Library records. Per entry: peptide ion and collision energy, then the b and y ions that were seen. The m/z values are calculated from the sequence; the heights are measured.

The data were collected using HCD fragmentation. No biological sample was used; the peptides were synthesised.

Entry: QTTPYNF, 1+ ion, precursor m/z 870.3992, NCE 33
mz: 166.086, int: 6.0 "y1"
mz: 230.114, int: 31.0 "b2"
mz: 280.129, int: 67.0 "y2"
mz: 331.161, int: 13.0 "b3"
mz: 443.193, int: 18.0 "y3"
mz: 540.245, int: 100.0 "y4"
mz: 641.293, int: 22.0 "y5"
mz: 705.320, int: 3.0 "b6"

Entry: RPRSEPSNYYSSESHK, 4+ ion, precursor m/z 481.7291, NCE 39
mz: 147.113, int: 4.0 "y1"
mz: 254.161, int: 1.0 "b2"
mz: 284.172, int: 9.0 "y2"
mz: 313.672, int: 14.0 "b5(2+)"
mz: 337.659, int: 1.0 "y6(2+)"
mz: 362.198, int: 2.0 "b6(2+)"
mz: 371.204, int: 10.0 "y3"
mz: 405.714, int: 11.0 "b7(2+)"
mz: 462.736, int: 100.0 "b8(2+)"
mz: 544.268, int: 20.0 "b9(2+)"
mz: 587.278, int: 10.0 "y5"
mz: 625.799, int: 2.0 "b10(2+)"
mz: 674.310, int: 24.0 "y6"
mz: 837.374, int: 5.0 "y7"
mz: 924.465, int: 5.0 "b8"

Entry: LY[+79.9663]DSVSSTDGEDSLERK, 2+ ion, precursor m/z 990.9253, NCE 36
mz: 303.214, int: 16.0 "y2"
mz: 357.121, int: 64.0 "b2"
mz: 472.148, int: 77.0 "b3"
mz: 559.180, int: 51.0 "b4"
mz: 632.373, int: 53.0 "y5"
mz: 747.400, int: 15.0 "y6"
mz: 933.464, int: 81.0 "y8"
mz: 1048.491, int: 30.0 "y9"
mz: 1149.538, int: 25.0 "y10"
mz: 1236.570, int: 42.0 "y11"
mz: 1323.602, int: 100.0 "y12"
mz: 1422.671, int: 14.0 "y13"
mz: 1509.703, int: 8.0 "y14"

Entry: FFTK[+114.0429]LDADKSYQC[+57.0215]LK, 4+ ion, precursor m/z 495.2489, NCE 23
mz: 147.113, int: 9.0 "y1"
mz: 260.197, int: 4.0 "y2"
mz: 295.144, int: 20.0 "b2"
mz: 319.668, int: 8.0 "b4(2+)"
mz: 376.211, int: 7.0 "b5(2+)"
mz: 396.192, int: 5.0 "b3"
mz: 409.861, int: 4.0 "y10(3+)"
mz: 420.228, int: 2.0 "y3"
mz: 433.724, int: 6.0 "b6(2+)"
mz: 447.555, int: 3.0 "y11(3+)"
mz: 463.742, int: 4.0 "y7(2+)"
mz: 469.243, int: 2.0 "b7(2+)"
mz: 521.255, int: 10.0 "y8(2+)"
mz: 528.268, int: 8.0 "y12(3+)"
mz: 548.286, int: 3.0 "y4"
mz: 556.774, int: 46.0 "y9(2+)"
mz: 561.951, int: 84.0 "y13(3+)"
mz: 610.973, int: 26.0 "y14(3+)"
mz: 614.287, int: 100.0 "y10(2+)"
mz: 638.330, int: 6.0 "b4"
mz: 670.829, int: 31.0 "y11(2+)"
mz: 751.414, int: 3.0 "b5"
mz: 791.898, int: 2.0 "y12(2+)"
mz: 798.381, int: 5.0 "y6"

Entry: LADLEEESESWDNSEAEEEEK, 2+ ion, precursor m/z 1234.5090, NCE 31
mz: 147.113, int: 12.0 "y1"
mz: 185.128, int: 13.0 "b2"
mz: 276.155, int: 18.0 "y2"
mz: 300.155, int: 100.0 "b3"
mz: 405.198, int: 20.0 "y3"
mz: 413.239, int: 16.0 "b4"
mz: 534.241, int: 43.0 "y4"
mz: 542.282, int: 28.0 "b5"
mz: 663.283, int: 34.0 "y5"
mz: 671.325, int: 24.0 "b6"
mz: 734.320, int: 52.0 "y6"
mz: 800.367, int: 24.0 "b7"
mz: 863.363, int: 25.0 "y7"
mz: 887.399, int: 9.0 "b8"
mz: 950.395, int: 30.0 "y8"
mz: 1016.442, int: 7.0 "b9"
mz: 1064.438, int: 41.0 "y9"
mz: 1103.474, int: 5.0 "b10"
mz: 1179.465, int: 54.0 "y10"
mz: 1365.544, int: 35.0 "y11"
mz: 1452.576, int: 46.0 "y12"
mz: 1581.619, int: 9.0 "y13"
mz: 1668.651, int: 12.0 "y14"
mz: 1797.693, int: 5.0 "y15"
mz: 1926.736, int: 2.0 "y16"

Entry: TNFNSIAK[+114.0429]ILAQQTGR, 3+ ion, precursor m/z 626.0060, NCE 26
mz: 175.119, int: 2.0 "y1"
mz: 216.098, int: 42.0 "b2"
mz: 232.140, int: 6.0 "y2"
mz: 295.156, int: 5.0 "y5(2+)"
mz: 330.675, int: 4.0 "y6(2+)"
mz: 333.188, int: 11.0 "y3"
mz: 363.166, int: 9.0 "b3"
mz: 387.217, int: 7.0 "y7(2+)"
mz: 443.759, int: 4.0 "y8(2+)"
mz: 461.247, int: 19.0 "y4"
mz: 477.209, int: 5.0 "b4"
mz: 495.754, int: 7.0 "b8(2+)"
mz: 552.296, int: 9.0 "b9(2+)"
mz: 564.241, int: 5.0 "b5"
mz: 564.828, int: 12.0 "y9(2+)"
mz: 589.305, int: 43.0 "y5"
mz: 600.346, int: 24.0 "y10(2+)"
mz: 608.838, int: 4.0 "b10(2+)"
mz: 644.356, int: 3.0 "b11(2+)"
mz: 656.888, int: 14.0 "y11(2+)"
mz: 660.342, int: 100.0 "y6"
mz: 677.325, int: 6.0 "b6"
mz: 700.404, int: 19.0 "y12(2+)"
mz: 708.386, int: 3.0 "b12(2+)"
mz: 748.362, int: 6.0 "b7"
mz: 757.426, int: 31.0 "y13(2+)"
mz: 772.415, int: 2.0 "b13(2+)"
mz: 773.426, int: 55.0 "y7"
mz: 822.939, int: 7.0 "b14(2+)"
mz: 830.960, int: 64.0 "y14(2+)"
mz: 886.510, int: 19.0 "y8"
mz: 887.982, int: 4.0 "y15(2+)"
mz: 990.500, int: 13.0 "b8"
mz: 1103.584, int: 11.0 "b9"
mz: 1128.648, int: 3.0 "y9"
mz: 1199.686, int: 5.0 "y10"
mz: 1287.706, int: 2.0 "b11"

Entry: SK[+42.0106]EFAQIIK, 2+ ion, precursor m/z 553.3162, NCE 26
mz: 147.113, int: 13.0 "y1"
mz: 258.145, int: 56.0 "b2"
mz: 260.197, int: 9.0 "y2"
mz: 367.179, int: 1.0 "b6(2+)"
mz: 373.281, int: 6.0 "y3"
mz: 387.187, int: 23.0 "b3"
mz: 501.340, int: 6.0 "y4"
mz: 509.800, int: 16.0 "y8(2+)"
mz: 534.256, int: 3.0 "b4"
mz: 572.377, int: 14.0 "y5"
mz: 605.293, int: 2.0 "b5"
mz: 719.445, int: 42.0 "y6"
mz: 733.352, int: 3.0 "b6"
mz: 846.436, int: 10.0 "b7"
mz: 848.488, int: 100.0 "y7"
mz: 959.520, int: 4.0 "b8"

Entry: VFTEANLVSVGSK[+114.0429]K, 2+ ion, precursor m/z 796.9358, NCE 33
mz: 147.113, int: 42.0 "y1"
mz: 247.144, int: 38.0 "b2"
mz: 348.192, int: 16.0 "b3"
mz: 389.251, int: 26.0 "y2"
mz: 476.283, int: 20.0 "y3"
mz: 533.304, int: 68.0 "y4"
mz: 632.373, int: 26.0 "y5"
mz: 719.405, int: 100.0 "y6"
mz: 775.398, int: 15.0 "b7"
mz: 818.473, int: 59.0 "y7"
mz: 931.557, int: 23.0 "y8"
mz: 1045.600, int: 29.0 "y9"
mz: 1116.637, int: 27.0 "y10"
mz: 1346.727, int: 21.0 "y12"

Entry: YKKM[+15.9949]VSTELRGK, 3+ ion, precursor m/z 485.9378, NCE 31
mz: 147.113, int: 6.9 "y1"
mz: 237.163, int: 10.3 "y4(2+)"
mz: 292.166, int: 20.7 "b2"
mz: 301.685, int: 10.3 "y5(2+)"
mz: 333.686, int: 10.3 "b5(2+)"
mz: 352.208, int: 13.8 "y6(2+)"
mz: 360.235, int: 6.9 "y3"
mz: 377.202, int: 20.7 "b6(2+)"
mz: 395.725, int: 17.2 "y7(2+)"
mz: 427.726, int: 3.4 "b7(2+)"
mz: 445.259, int: 6.9 "y8(2+)"
mz: 473.319, int: 44.8 "y4"
mz: 492.247, int: 3.4 "b8(2+)"
mz: 518.776, int: 17.2 "y9(2+)"
mz: 567.296, int: 3.4 "b4"
mz: 582.824, int: 100.0 "y10(2+)"
mz: 602.362, int: 44.8 "y5"
mz: 646.871, int: 34.5 "y11(2+)"
mz: 666.364, int: 3.4 "b5"
mz: 703.410, int: 58.6 "y6"
mz: 790.442, int: 31.0 "y7"
mz: 889.510, int: 10.3 "y8"

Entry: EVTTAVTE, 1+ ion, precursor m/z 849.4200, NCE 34
mz: 229.118, int: 71.7 "b2"
mz: 249.108, int: 65.0 "y2"
mz: 330.166, int: 55.0 "b3"
mz: 431.214, int: 16.7 "b4"
mz: 502.251, int: 100.0 "b5"
mz: 601.319, int: 13.3 "b6"

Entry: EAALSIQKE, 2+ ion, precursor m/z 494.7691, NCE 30
mz: 148.060, int: 53.0 "y1"
mz: 201.087, int: 21.0 "b2"
mz: 272.124, int: 21.0 "b3"
mz: 276.155, int: 54.0 "y2"
mz: 359.211, int: 7.0 "y6(2+)"
mz: 385.208, int: 3.0 "b4"
mz: 404.214, int: 29.0 "y3"
mz: 472.240, int: 4.0 "b5"
mz: 517.298, int: 20.0 "y4"
mz: 604.330, int: 100.0 "y5"
mz: 717.414, int: 23.0 "y6"
mz: 788.451, int: 27.0 "y7"
mz: 859.488, int: 3.0 "y8"

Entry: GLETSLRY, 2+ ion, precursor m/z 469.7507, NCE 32
mz: 171.113, int: 31.0 "b2"
mz: 182.081, int: 7.0 "y1"
mz: 269.653, int: 2.0 "y4(2+)"
mz: 300.155, int: 5.0 "b3"
mz: 338.182, int: 17.0 "y2"
mz: 451.266, int: 14.0 "y3"
mz: 538.298, int: 40.0 "y4"
mz: 639.346, int: 80.0 "y5"
mz: 757.420, int: 2.0 "b7"
mz: 768.389, int: 100.0 "y6"